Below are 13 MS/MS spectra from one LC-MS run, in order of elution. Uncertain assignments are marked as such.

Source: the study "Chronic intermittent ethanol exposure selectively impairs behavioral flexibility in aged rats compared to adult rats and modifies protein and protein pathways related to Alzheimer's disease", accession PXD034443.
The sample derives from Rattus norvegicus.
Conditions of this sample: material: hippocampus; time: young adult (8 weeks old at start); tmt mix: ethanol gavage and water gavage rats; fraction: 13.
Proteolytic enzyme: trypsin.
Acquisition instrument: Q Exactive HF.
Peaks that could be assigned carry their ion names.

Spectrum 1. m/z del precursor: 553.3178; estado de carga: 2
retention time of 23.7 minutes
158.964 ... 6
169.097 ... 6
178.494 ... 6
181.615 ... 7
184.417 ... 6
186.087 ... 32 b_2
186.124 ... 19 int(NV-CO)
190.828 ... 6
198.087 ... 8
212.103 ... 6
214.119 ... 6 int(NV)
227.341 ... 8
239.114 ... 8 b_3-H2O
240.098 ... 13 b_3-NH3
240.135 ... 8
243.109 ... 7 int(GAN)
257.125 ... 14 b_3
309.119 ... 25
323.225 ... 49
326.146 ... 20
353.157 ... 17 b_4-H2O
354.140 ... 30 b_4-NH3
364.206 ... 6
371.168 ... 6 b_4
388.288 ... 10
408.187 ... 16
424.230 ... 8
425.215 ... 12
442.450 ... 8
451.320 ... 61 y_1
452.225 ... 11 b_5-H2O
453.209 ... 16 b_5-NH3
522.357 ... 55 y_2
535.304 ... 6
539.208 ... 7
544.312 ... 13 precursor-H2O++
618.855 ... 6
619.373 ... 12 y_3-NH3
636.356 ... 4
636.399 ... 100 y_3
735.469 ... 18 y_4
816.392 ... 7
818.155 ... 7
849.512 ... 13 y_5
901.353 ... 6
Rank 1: QGANVNAK[+304.2071], 0.99
Calculated monoisotopic mass: 1104.6212 Da
Backbone bonds with an ion: 6 of 7
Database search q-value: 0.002
Observed mass: 1104.621 Da

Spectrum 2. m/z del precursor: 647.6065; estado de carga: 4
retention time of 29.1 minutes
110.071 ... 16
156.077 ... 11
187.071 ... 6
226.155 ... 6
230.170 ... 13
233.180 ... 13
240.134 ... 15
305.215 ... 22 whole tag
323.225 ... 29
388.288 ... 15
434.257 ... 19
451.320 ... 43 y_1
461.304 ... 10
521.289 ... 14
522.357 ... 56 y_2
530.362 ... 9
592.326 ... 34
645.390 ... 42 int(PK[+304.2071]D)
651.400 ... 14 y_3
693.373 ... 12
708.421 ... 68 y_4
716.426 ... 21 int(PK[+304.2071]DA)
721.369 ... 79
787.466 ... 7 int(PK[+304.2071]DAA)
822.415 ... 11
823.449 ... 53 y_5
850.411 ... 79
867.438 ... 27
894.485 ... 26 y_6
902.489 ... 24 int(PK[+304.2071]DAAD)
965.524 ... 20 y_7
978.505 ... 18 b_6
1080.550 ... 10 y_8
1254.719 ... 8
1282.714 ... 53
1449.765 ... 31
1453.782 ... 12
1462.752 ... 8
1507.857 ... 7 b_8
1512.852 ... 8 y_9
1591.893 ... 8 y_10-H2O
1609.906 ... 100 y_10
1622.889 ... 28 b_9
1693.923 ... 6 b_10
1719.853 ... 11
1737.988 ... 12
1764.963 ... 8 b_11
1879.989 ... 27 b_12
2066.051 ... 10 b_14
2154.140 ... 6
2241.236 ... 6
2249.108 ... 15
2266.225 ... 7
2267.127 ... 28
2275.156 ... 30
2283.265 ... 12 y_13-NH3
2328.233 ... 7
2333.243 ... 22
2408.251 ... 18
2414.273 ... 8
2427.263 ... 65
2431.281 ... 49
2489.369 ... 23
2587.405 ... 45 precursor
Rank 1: ESAEEK[+304.2071]PK[+304.2071]DAADGEAK[+304.2071], 0.99
Calculated monoisotopic mass: 2586.3959 Da
Backbone bonds with an ion: 10 of 15
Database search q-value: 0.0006
Observed mass: 2586.397 Da

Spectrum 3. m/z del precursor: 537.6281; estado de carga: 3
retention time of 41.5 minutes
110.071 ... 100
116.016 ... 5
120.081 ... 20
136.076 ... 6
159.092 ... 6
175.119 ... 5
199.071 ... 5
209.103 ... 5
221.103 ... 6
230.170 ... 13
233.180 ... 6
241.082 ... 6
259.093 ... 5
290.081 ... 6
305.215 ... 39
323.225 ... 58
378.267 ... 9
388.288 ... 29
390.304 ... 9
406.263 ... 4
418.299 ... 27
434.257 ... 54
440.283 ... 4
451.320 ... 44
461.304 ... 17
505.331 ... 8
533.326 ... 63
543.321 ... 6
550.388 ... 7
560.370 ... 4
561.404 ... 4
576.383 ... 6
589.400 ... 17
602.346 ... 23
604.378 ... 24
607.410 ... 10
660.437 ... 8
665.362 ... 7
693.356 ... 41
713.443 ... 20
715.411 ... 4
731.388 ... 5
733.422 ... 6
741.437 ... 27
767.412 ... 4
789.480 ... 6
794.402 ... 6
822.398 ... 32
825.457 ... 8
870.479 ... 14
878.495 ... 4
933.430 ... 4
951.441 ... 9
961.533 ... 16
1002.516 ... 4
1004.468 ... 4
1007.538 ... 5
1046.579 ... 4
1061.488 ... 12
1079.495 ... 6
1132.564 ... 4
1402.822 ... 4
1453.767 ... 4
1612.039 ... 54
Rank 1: no reliable match
Observed mass: 1609.862 Da

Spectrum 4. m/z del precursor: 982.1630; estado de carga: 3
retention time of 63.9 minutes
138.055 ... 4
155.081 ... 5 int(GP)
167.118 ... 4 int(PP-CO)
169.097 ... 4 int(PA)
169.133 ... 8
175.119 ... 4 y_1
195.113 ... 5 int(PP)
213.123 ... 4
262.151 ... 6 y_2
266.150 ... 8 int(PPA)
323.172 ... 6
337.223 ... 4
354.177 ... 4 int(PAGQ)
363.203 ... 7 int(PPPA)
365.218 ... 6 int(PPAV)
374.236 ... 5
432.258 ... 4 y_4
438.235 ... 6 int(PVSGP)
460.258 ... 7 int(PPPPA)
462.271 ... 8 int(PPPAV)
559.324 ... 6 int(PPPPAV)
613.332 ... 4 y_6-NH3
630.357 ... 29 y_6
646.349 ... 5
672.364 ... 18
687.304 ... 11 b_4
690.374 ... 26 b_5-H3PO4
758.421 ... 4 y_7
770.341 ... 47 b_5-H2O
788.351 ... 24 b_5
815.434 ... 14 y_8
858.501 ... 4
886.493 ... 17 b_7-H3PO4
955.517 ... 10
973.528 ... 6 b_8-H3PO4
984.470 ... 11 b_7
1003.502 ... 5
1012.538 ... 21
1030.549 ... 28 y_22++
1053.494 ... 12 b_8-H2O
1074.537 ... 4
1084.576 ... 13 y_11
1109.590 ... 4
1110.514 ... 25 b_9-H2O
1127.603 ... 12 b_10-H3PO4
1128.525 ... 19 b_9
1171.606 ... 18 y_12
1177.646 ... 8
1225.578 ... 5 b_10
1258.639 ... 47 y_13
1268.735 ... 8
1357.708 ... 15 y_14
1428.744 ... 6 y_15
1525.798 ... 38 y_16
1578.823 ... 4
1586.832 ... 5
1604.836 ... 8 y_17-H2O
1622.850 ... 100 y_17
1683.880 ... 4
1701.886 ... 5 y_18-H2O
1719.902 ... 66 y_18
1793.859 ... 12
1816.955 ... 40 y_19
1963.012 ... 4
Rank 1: [+304.2071]-S[+79.9663]SGATPVSGPPPPAVSSTPAGQPTAVSR, 0.90; [+304.2071]-SS[+79.9663]GATPVSGPPPPAVSSTPAGQPTAVSR, 0.10
Calculated monoisotopic mass: 2943.4664 Da
Backbone bonds with an ion: 19 of 27
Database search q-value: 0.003
Observed mass: 2943.467 Da

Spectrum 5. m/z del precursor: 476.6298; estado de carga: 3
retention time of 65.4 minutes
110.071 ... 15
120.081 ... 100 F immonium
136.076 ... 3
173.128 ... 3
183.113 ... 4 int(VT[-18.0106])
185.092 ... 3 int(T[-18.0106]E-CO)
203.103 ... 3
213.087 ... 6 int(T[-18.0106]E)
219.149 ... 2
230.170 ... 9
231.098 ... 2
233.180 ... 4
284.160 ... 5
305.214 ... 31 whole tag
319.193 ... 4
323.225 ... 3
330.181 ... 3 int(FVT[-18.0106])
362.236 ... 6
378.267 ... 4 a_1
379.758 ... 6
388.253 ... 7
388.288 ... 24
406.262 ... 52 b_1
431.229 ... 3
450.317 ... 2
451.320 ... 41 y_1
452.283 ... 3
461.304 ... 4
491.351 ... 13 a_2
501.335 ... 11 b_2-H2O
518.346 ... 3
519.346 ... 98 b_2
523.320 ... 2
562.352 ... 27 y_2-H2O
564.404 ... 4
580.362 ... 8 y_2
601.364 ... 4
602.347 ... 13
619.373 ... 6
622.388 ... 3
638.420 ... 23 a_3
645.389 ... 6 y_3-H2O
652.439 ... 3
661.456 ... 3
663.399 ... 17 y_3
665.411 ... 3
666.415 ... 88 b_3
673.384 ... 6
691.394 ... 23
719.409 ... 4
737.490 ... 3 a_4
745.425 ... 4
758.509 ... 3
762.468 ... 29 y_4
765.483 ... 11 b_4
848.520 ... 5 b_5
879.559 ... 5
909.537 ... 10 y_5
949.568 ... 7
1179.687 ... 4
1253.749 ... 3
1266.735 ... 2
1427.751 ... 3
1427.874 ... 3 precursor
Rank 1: [+304.2071]-TLFVT[-18.0106]EK[+304.2071], 0.85; something else, 0.15
Calculated monoisotopic mass: 1426.8681 Da
Backbone bonds with an ion: 6 of 6
Observed mass: 1426.868 Da

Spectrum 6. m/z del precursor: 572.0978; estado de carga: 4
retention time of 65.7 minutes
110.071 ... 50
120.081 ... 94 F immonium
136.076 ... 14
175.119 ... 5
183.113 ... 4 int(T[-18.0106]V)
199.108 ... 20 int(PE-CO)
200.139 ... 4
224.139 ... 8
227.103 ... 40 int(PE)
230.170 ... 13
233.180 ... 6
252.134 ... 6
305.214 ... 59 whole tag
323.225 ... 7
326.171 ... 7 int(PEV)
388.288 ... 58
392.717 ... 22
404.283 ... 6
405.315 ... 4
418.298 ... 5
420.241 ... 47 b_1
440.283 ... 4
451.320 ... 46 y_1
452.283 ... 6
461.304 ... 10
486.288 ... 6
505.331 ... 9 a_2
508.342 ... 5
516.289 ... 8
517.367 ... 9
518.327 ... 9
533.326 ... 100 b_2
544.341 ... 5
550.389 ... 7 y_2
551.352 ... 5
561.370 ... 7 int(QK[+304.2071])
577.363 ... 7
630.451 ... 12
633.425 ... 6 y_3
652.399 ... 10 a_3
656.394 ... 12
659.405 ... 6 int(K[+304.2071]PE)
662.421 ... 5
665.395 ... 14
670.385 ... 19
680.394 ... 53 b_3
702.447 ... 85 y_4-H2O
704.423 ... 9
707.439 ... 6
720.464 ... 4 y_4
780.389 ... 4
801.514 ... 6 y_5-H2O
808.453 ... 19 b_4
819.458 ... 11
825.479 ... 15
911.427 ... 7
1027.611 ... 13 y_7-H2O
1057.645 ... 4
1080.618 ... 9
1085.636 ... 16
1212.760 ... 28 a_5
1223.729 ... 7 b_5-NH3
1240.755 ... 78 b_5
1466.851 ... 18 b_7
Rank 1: [+304.2071]-DLFQK[+304.2071]PEVST[-18.0106]VK[+304.2071], 0.80; [+304.2071]-DLFQK[+304.2071]PEVS[-18.0106]TVK[+304.2071], 0.10
Observed mass: 2284.362 Da

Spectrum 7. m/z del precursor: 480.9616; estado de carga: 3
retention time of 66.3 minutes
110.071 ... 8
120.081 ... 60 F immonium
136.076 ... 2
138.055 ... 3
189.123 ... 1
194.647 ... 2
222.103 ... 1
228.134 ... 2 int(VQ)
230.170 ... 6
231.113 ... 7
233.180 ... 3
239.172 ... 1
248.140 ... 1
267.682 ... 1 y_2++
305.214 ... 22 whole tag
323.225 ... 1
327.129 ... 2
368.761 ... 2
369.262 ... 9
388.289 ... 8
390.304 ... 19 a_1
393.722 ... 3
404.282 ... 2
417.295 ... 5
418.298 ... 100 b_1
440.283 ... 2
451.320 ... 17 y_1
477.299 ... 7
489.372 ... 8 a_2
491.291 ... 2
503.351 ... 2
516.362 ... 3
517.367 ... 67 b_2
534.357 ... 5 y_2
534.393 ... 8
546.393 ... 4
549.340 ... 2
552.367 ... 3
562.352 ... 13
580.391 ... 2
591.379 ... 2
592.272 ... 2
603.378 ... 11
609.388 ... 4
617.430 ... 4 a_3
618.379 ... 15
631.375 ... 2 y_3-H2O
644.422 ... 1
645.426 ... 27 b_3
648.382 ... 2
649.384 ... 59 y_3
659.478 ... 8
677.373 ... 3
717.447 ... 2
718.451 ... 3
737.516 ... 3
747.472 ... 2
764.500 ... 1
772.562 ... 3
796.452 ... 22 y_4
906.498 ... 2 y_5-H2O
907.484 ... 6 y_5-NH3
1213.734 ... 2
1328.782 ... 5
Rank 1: [+304.2071]-LVQFDT[-18.0106]K[+304.2071], 0.65; [+304.2071]-LVQFD[-18.0106]TK[+304.2071], 0.25
Observed mass: 1439.863 Da

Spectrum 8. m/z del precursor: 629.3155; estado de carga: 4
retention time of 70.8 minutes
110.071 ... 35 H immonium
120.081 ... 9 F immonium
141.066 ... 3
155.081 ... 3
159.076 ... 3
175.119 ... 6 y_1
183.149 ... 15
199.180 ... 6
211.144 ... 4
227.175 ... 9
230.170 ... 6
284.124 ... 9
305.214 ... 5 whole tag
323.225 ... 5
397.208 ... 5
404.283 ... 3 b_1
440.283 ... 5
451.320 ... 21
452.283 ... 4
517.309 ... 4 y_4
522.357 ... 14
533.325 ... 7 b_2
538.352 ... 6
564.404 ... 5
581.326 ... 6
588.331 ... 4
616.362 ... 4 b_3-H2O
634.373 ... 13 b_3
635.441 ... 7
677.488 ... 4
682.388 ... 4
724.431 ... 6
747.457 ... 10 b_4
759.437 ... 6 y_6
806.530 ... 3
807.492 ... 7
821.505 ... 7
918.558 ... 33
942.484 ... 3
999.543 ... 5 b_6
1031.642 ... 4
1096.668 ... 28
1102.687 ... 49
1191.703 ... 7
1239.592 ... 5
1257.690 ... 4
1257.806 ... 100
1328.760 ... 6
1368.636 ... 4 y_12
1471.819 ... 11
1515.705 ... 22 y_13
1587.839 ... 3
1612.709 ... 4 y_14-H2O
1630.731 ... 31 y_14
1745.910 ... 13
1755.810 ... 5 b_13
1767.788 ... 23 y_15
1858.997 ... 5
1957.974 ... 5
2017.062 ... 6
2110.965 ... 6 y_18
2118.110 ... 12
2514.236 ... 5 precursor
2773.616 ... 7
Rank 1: [+304.2071]-VETLHDFEAANSDELTLQR and a sodium ion in place of a proton (+21.982 Da), position not fixed by the fragments, 0.90
Observed mass: 2513.233 Da

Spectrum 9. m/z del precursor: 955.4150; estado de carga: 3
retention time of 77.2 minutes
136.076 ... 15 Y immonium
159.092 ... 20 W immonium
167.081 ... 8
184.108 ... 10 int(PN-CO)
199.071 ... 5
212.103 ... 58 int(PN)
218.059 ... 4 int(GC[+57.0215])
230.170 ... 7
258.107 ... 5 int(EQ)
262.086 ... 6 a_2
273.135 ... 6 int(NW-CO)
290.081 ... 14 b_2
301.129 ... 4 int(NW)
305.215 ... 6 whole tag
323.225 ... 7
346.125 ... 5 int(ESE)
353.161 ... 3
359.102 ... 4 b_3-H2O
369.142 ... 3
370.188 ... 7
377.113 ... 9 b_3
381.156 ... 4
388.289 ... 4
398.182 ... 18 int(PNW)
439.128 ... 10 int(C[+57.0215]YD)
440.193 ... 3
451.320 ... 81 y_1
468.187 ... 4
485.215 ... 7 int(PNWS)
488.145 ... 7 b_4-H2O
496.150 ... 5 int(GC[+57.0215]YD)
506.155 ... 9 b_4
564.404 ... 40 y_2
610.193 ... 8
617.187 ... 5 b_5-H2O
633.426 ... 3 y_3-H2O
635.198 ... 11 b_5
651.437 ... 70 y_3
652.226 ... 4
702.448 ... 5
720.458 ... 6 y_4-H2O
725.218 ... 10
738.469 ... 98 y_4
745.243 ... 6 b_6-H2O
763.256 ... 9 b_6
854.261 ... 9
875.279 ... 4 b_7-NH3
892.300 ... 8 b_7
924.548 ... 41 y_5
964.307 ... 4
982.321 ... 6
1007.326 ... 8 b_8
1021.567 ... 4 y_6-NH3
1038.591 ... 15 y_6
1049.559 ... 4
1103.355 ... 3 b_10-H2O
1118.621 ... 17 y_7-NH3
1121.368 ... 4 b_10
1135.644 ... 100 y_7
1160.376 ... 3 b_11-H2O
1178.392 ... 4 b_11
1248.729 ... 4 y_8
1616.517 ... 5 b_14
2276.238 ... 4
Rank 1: C[+57.0215]ESEEQEDGGGC[+57.0215]YDIPNWSSLK[+304.2071], 0.99
Calculated monoisotopic mass: 2863.2237 Da
Backbone bonds with an ion: 17 of 21
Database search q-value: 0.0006
Observed mass: 2863.223 Da

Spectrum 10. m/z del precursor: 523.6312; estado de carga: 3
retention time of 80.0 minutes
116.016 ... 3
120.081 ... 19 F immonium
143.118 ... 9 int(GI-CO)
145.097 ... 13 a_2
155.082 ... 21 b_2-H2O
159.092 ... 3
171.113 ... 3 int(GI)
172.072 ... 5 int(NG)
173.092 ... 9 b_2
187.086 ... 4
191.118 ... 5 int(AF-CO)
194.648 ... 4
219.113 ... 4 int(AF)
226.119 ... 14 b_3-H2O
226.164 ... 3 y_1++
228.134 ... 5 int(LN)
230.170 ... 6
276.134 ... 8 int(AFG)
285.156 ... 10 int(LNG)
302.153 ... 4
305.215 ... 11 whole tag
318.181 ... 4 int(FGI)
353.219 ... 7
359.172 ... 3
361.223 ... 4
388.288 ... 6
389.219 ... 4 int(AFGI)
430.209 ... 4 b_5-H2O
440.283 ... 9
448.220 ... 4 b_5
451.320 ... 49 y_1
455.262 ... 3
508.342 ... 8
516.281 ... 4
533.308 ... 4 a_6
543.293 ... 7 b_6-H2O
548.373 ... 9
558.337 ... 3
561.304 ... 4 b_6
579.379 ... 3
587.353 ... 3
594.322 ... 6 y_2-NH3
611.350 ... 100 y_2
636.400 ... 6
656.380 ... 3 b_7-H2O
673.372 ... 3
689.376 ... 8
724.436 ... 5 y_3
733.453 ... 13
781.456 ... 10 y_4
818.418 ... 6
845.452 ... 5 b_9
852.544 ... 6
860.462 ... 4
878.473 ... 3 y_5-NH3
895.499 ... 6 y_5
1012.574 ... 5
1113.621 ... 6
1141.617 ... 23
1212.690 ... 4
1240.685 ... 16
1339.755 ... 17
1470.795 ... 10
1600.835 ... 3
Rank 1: ATAFGILNGLC[+57.0215]K[+304.2071], 0.99
Calculated monoisotopic mass: 1567.8717 Da
Backbone bonds with an ion: 8 of 11
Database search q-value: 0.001
Observed mass: 1567.872 Da

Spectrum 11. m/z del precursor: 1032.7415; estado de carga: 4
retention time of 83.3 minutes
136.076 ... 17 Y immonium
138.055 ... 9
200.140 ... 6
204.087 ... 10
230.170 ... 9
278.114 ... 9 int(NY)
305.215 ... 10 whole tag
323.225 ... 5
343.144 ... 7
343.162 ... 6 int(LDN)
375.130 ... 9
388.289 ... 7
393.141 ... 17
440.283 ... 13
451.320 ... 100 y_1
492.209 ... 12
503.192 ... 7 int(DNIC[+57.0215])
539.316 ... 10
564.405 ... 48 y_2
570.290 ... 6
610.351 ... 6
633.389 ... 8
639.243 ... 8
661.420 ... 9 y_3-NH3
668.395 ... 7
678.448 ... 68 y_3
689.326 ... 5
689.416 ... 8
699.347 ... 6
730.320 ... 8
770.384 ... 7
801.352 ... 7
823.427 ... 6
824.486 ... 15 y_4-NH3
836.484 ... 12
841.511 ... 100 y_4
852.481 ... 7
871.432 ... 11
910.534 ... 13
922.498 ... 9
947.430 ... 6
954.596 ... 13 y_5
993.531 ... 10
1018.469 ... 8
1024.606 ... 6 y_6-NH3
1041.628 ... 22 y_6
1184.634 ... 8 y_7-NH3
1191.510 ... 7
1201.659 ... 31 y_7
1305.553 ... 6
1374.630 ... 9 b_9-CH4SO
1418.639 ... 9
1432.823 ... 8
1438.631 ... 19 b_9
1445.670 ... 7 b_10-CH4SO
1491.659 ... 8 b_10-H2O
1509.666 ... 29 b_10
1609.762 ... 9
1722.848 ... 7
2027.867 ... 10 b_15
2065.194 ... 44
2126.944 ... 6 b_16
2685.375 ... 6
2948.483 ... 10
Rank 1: [+304.2071]-SSW[+31.9898]VM[+15.9949]TC[+57.0215]AYAPSGNYVAC[+57.0215]GGLDNIC[+57.0215]SIYNLK[+304.2071], 0.35; something else, 0.65
Observed mass: 4126.937 Da

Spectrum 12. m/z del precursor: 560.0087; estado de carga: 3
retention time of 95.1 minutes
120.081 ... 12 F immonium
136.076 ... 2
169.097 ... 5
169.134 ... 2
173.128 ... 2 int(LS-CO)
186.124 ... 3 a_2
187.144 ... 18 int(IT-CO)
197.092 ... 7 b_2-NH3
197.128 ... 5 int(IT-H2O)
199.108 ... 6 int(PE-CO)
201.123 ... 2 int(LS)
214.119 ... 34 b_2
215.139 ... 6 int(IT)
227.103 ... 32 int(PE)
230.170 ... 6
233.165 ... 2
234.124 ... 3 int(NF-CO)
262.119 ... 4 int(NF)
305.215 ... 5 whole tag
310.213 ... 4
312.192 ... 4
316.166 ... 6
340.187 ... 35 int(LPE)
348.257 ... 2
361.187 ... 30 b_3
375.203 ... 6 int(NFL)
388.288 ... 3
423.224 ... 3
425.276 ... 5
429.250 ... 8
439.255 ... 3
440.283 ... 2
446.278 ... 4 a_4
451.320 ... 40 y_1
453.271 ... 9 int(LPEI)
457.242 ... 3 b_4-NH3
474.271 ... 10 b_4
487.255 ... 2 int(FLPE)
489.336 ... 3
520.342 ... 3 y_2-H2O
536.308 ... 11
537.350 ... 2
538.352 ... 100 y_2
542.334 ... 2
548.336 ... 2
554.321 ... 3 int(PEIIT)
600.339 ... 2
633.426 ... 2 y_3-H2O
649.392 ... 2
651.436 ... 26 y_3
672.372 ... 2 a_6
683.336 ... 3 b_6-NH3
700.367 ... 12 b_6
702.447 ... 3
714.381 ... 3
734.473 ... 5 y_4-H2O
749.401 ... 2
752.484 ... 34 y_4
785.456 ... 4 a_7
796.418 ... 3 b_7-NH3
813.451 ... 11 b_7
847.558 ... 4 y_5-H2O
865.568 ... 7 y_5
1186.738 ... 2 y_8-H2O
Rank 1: VNFLPEIITLSK[+304.2071], 0.99
Calculated monoisotopic mass: 1677.0037 Da
Backbone bonds with an ion: 9 of 11
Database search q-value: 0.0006
Observed mass: 1677.004 Da

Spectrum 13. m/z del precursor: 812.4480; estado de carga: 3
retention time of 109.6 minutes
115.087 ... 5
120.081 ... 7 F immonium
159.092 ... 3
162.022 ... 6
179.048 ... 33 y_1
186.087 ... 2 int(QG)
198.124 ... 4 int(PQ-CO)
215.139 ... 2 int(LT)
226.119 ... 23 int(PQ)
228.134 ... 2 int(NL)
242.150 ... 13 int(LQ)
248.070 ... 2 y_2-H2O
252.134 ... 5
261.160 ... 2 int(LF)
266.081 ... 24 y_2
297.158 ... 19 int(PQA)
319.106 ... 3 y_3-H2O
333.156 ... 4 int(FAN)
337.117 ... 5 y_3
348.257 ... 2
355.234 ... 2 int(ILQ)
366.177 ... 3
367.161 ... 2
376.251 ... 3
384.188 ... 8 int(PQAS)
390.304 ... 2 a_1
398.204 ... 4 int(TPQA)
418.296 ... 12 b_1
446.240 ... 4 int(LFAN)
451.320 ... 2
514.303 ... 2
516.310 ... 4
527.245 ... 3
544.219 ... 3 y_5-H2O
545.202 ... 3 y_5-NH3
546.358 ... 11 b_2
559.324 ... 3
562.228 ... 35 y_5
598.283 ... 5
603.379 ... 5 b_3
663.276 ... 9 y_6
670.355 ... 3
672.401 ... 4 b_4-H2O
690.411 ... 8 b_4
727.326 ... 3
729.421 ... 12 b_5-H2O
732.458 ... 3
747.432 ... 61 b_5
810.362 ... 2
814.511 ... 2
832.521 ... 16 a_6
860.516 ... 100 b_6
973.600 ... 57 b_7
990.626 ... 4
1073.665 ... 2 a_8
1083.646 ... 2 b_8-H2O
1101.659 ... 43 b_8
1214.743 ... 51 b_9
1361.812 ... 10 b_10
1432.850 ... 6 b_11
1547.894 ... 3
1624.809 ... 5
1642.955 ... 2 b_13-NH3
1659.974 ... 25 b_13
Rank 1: [+304.2071]-IQGSGILQLFANLLTPQASC[+57.0215], 0.99
Calculated monoisotopic mass: 2434.3215 Da
Backbone bonds with an ion: 17 of 19
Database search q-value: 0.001
Observed mass: 2434.322 Da